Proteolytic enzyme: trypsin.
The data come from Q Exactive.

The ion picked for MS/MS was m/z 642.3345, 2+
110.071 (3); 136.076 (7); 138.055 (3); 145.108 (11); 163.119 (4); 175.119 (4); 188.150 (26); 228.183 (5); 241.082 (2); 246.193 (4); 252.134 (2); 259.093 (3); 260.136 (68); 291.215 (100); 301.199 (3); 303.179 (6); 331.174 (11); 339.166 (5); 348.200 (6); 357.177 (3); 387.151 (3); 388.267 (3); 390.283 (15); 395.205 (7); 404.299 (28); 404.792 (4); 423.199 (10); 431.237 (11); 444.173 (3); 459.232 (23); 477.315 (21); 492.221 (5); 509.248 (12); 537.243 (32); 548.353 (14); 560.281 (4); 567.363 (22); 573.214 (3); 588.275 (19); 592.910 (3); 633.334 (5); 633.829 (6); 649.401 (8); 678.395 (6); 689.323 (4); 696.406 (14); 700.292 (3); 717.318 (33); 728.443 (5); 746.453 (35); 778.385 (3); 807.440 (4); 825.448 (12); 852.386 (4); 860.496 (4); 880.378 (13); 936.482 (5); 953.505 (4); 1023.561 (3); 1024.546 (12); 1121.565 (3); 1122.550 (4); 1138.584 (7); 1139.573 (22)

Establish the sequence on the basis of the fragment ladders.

The precursor at m/z 642.3345, charge 2+, has a neutral mass of 1282.654 Da.

y series from the C-terminal end, starting value H2O + H+ (19.018):
y1 291.215: +272.197 = K(+144.10)
y2 404.299: +113.084 = L/I
y3 567.363: +163.064 = Y
y4 696.406: +129.043 = E
y5 825.448: +129.042 = E
y6 953.505: +128.057 = Q
y7 1024.546: +71.041 = A
Delta (MH+ - last y): 259.12 = D with the terminal +144.10

The b series is read from the N-terminus and starts from a proton (1.007):
b1 260.136: +259.129 = D with the terminal +144.10
b2 331.174: +71.038 = A
b3 459.232: +128.058 = Q
b4 588.275: +129.043 = E
b5 717.318: +129.043 = E
b6 880.378: +163.060 = Y
Last b -> MH+ - H2O (whole peptide): 385.27 = a gap that may be K(+144.10) + L/I (this step gives no order)

The peptide that matches is [iTRAQ4plex]-DAQEEYIK[iTRAQ4plex], with a calculated mass of 1282.665 Da. The masses do not tell L from I, so that choice is not read from the ladders.

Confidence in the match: 0.90
Peak annotations: 136.076 is immonium Y, 145.108 is whole tag, 241.082 is internal EE-18, 259.093 is internal EE, 260.136 is b1, 291.215 is y1, 303.179 is a2, 331.174 is b2, 387.151 is internal QEE, 404.299 is y2, 431.237 is a3, 459.232 is b3, 560.281 is a4, 567.363 is y3, 588.275 is b4, 633.334 is parent-18(2+), 633.829 is parent-17(2+), 678.395 is y4-18, 689.323 is a5, 696.406 is y4, 700.292 is b5-17, 717.318 is b5, 807.440 is y5-18, 825.448 is y5, 852.386 is a6, 880.378 is b6, 936.482 is y6-17, 953.505 is y6, 1024.546 is y7